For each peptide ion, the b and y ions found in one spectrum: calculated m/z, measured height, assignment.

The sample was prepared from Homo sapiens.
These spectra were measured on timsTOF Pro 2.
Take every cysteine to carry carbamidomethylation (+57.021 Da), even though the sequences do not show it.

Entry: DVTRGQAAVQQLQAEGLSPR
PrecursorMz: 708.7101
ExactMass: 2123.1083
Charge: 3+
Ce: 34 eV
data:
  729.389: 100  # y(7)
  857.448: 71  # y(8)
  272.172: 68  # y(2)
  359.204: 41  # y(3)
  658.352: 41  # y(6)
  634.341: 40  # b(12)++
  898.474: 38  # b(9)
  529.309: 38  # y(5)
  577.799: 36  # b(11)++
  1226.649: 36  # y(11)
  449.741: 34  # b(9)++
  513.770: 32  # b(10)++
  698.371: 32  # b(13)++
  613.828: 31  # y(11)++
  970.532: 31  # y(9)
  364.688: 30  # b(7)++
  733.889: 28  # b(14)++
  472.288: 25  # y(4)
  728.369: 24  # b(7)
  734.399: 24  # y(14)++
  485.769: 23  # y(9)++
  429.227: 22  # y(8)++
  799.406: 22  # b(8)
  529.273: 20  # b(5)
  400.206: 18  # b(8)++
  826.921: 18  # b(16)++
  1026.533: 18  # b(10)
  1098.590: 18  # y(10)
  1154.591: 16  # b(11)
  698.881: 15  # y(13)++
  549.799: 13  # y(10)++
  657.331: 13  # b(6)
  955.514: 13  # y(18)++
  1267.675: 9  # b(12)

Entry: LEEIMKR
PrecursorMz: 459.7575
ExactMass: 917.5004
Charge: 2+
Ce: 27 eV
data:
  676.381: 100  # y(5)
  805.424: 82  # y(6)
  547.338: 48  # y(4)
  434.254: 25  # y(3)
  243.134: 21  # b(2)
  616.301: 16  # b(5)
  303.214: 16  # y(2)
  372.177: 14  # b(3)
  485.261: 6  # b(4)

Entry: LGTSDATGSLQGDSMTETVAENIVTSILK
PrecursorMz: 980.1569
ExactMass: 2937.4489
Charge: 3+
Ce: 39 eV
data:
  544.322: 100  # y(10)++
  708.901: 96  # y(13)++
  1016.599: 96  # y(9)
  1018.514: 92  # y(19)++
  1087.636: 91  # y(10)
  887.556: 89  # y(8)
  1031.500: 88  # b(11)
  373.281: 86  # y(3)
  660.429: 86  # y(6)
  703.326: 85  # b(8)
  773.513: 81  # y(7)
  646.304: 80  # b(7)
  1186.704: 78  # y(11)
  561.361: 69  # y(5)
  644.380: 57  # y(12)++
  1075.057: 54  # y(20)++
  545.257: 53  # b(6)
  759.425: 51  # y(14)++
  903.442: 43  # b(10)
  460.313: 34  # y(4)
  1287.752: 31  # y(12)
  474.219: 30  # b(5)
  790.358: 14  # b(9)
  1203.549: 14  # b(13)
  1522.669: 14  # b(16)

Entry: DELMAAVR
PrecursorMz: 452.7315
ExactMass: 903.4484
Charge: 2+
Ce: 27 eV
data:
  547.302: 100  # y(5)
  660.386: 59  # y(6)
  416.262: 50  # y(4)
  345.224: 22  # y(3)
  245.077: 11  # b(2)
  358.161: 11  # b(3)
  489.201: 9  # b(4)
  274.187: 8  # y(2)
  560.238: 7  # b(5)
  789.429: 6  # y(7)

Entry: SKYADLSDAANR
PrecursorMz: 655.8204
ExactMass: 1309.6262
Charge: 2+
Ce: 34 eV
data:
  1095.506: 100  # y(10)
  932.443: 82  # y(9)
  861.406: 60  # y(8)
  746.379: 56  # y(7)
  379.198: 49  # b(3)
  216.134: 25  # b(2)
  565.262: 25  # b(5)
  360.199: 24  # y(3)
  431.236: 21  # y(4)
  450.235: 18  # b(4)
  633.295: 15  # y(6)
  546.263: 15  # y(5)
  678.346: 12  # b(6)
  951.442: 12  # b(9)
  765.378: 12  # b(7)
  880.405: 7  # b(8)
  1022.479: 7  # b(10)

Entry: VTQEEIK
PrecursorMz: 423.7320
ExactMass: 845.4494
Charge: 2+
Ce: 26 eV
data:
  747.388: 100  # y(6)
  646.341: 36  # y(5)
  260.197: 24  # y(2)
  518.282: 16  # y(4)
  700.351: 8  # b(6)
  201.123: 8  # b(2)
  389.239: 7  # y(3)

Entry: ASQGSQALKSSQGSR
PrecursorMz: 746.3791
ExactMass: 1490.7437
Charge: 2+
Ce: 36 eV
data:
  534.263: 100  # y(5)
  630.284: 94  # b(7)
  621.295: 87  # y(6)
  749.390: 81  # y(7)
  743.368: 16  # b(8)
  862.474: 16  # y(8)
  933.511: 16  # y(9)

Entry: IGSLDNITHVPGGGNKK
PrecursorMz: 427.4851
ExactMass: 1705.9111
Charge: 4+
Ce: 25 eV
data:
  657.368: 100  # y(7)
  668.852: 62  # y(13)++
  497.775: 57  # y(10)++
  560.315: 31  # y(6)
  768.910: 30  # y(15)++
  756.436: 29  # y(8)
  329.188: 28  # y(7)++
  258.145: 25  # b(3)
  554.317: 25  # y(11)++
  611.339: 25  # y(12)++
  994.543: 23  # y(10)
  378.722: 22  # y(8)++
  600.299: 20  # b(6)
  446.272: 20  # y(4)
  725.394: 19  # y(14)++
  574.309: 14  # b(11)++
  486.256: 13  # b(5)
  713.383: 9  # b(7)
  631.330: 4  # b(13)++
  893.495: 4  # y(9)

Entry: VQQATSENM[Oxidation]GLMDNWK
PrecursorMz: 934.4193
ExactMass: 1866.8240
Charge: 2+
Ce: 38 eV
data:
  615.310: 100  # b(6)
  228.134: 50  # b(2)
  693.302: 49  # y(5)
  1253.529: 35  # y(10)
  562.262: 24  # y(4)
  528.278: 22  # b(5)
  1535.646: 21  # b(14)
  1340.561: 10  # y(11)

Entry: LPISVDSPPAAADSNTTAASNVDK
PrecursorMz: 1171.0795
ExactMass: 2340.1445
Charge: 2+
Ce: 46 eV
data:
  712.388: 100  # b(7)
  1293.592: 77  # y(13)
  1048.567: 72  # b(11)
  510.329: 65  # b(5)
  475.251: 60  # y(4)
  625.356: 35  # b(6)
  1119.604: 17  # b(12)

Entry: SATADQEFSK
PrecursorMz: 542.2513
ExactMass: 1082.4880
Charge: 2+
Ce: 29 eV
data:
  925.426: 100  # y(8)
  331.161: 83  # b(4)
  381.213: 80  # y(3)
  510.256: 78  # y(4)
  850.358: 66  # b(8)
  260.124: 63  # b(3)
  753.341: 61  # y(6)
  824.378: 49  # y(7)
  703.289: 47  # b(7)
  574.247: 29  # b(6)
  638.314: 24  # y(5)

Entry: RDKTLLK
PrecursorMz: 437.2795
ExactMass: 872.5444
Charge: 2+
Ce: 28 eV
data:
  614.362: 100  # b(5)
  727.446: 89  # b(6)
  260.197: 41  # y(2)
  501.278: 29  # b(4)
  474.329: 16  # y(4)
  373.281: 16  # y(3)
  400.230: 15  # b(3)
  717.451: 12  # y(6)

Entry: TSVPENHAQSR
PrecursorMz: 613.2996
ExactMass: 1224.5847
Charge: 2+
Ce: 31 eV
data:
  938.444: 100  # y(8)
  598.306: 42  # y(5)
  712.349: 40  # y(6)
  628.294: 38  # b(6)
  841.391: 37  # y(7)
  262.151: 21  # y(2)
  1037.512: 21  # y(9)
  390.210: 21  # y(3)
  288.155: 20  # b(3)
  765.353: 20  # b(7)
  964.448: 16  # b(9)
  836.390: 11  # b(8)
  514.251: 10  # b(5)

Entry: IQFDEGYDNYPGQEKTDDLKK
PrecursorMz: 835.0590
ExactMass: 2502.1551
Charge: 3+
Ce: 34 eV
data:
  1057.979: 100  # y(18)++
  389.218: 90  # b(3)
  629.836: 86  # y(11)++
  935.945: 83  # y(16)++
  907.434: 79  # y(15)++
  1131.513: 51  # y(19)++
  504.245: 49  # b(4)
  1179.032: 12  # b(20)++